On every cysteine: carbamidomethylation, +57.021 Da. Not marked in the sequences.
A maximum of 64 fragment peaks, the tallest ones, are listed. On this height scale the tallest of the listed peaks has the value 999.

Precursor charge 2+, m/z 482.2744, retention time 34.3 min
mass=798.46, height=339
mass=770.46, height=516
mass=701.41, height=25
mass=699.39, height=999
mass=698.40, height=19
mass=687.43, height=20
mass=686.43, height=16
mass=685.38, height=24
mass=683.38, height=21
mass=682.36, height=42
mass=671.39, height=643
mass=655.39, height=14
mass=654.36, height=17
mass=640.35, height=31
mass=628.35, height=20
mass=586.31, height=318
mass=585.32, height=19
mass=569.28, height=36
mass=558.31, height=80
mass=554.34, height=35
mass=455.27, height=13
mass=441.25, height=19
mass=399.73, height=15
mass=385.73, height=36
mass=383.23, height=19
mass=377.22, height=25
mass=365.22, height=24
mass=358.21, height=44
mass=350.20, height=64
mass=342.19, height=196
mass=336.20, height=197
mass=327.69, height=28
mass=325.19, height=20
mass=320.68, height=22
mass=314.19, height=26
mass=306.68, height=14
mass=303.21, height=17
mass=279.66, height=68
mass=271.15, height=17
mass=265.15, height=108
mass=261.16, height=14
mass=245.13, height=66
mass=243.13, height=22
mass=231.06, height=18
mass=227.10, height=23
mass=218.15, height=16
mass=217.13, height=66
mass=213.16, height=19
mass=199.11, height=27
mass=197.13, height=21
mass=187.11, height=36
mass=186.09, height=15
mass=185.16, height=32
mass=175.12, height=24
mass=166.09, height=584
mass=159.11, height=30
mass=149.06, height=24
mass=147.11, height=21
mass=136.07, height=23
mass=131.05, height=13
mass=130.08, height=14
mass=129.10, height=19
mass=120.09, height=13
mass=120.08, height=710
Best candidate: ANRPFLVF
Confidence: 95%
Could also be: none found
Formula: C47H70N12O10
Theoretical neutral mass: 962.5338 Da
Precursor error: +0.5 ppm
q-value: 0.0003
Protein match: Antithrombin-III (SERPINC1, P01008)
Residues: 436-443
Organism: Homo sapiens
Precursor neutral mass: 962.534 Da
Peptide ends: one end was not made by the enzyme
Fragment annotation: Imm-F (120.08), y1 (166.09), int LV-28 (185.16), b2 (186.09), int LV (213.16), int PF-28 (217.13), int PF (245.13), int FL (261.16), y2 (265.15), int NR (271.15), a3 (314.19), b3 (342.19), b6^2 (350.20), int PFL (358.21), b7^2 (399.73), a5 (558.31), b5-17 (569.28), b5 (586.31), a6 (671.39), b6-17 (682.36), b6 (699.39), a7 (770.46), b7 (798.46)

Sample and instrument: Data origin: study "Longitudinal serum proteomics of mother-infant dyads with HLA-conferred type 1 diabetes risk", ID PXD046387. Species: Homo sapiens. Recorded for this sample: material: serum; clinical group: HLA-conferred type 1 diabetes risk; time: time of delivery. The digestion used trypsin. Fragment spectra were generated by HCD and measured on Q Exactive HF.